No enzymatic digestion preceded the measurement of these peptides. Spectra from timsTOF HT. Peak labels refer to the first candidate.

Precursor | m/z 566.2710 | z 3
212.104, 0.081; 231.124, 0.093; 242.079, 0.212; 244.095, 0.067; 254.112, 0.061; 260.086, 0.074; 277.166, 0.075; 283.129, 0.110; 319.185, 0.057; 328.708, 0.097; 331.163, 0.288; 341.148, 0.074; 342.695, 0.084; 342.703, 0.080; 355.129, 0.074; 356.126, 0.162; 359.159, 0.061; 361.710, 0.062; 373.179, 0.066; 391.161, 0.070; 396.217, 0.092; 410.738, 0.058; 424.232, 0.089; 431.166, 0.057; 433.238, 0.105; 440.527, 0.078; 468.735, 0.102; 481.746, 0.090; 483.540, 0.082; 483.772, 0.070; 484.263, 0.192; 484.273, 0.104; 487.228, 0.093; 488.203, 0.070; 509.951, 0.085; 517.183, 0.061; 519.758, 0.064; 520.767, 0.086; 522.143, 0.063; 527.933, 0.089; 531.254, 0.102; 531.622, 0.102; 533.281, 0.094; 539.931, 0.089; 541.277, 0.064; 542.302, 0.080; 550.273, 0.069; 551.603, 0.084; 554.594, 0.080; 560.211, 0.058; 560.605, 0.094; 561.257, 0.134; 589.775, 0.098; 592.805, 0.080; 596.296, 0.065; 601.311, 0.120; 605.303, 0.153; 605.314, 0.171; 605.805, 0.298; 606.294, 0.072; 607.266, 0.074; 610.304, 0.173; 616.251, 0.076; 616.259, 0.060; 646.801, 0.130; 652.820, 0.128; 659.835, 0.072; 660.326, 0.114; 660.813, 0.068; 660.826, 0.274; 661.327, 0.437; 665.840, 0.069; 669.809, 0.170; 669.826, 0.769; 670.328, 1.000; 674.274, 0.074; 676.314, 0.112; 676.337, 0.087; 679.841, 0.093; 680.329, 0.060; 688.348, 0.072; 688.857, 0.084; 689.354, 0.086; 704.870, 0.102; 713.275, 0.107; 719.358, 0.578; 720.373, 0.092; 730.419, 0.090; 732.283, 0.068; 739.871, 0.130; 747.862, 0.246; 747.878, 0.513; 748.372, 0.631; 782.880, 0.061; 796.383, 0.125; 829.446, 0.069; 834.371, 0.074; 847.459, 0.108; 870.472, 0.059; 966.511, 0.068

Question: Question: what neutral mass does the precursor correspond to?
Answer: 1695.791 Da; that is (m/z − 1.00728) times 3.

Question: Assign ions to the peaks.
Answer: b(3)-H2O 242.079, b(3) 260.086, y(2) 283.129, a(4) 331.163, b(4)-H2O 341.148, b(4) 359.159, y(3) 396.217, b(5) 488.203, y(4) 533.281, y(9)^2 541.277, y(10)-H2O^2 596.296, y(10)^2 605.303, b(6) 616.259, y(11)-H2O^2 660.826, y(11)-H2O^2 M+1 661.327, y(11)^2 669.826, y(11)^2 M+1 670.328, b(7)-H2O 713.275, y(12)^2 719.358, y(13)^2 747.878, y(14)-NH3^2 782.880, y(8) 966.511

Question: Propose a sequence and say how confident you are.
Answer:
  DSGVEQDPHAKHLYT - 0.99

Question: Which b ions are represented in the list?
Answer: b3, b4, b5 and b6.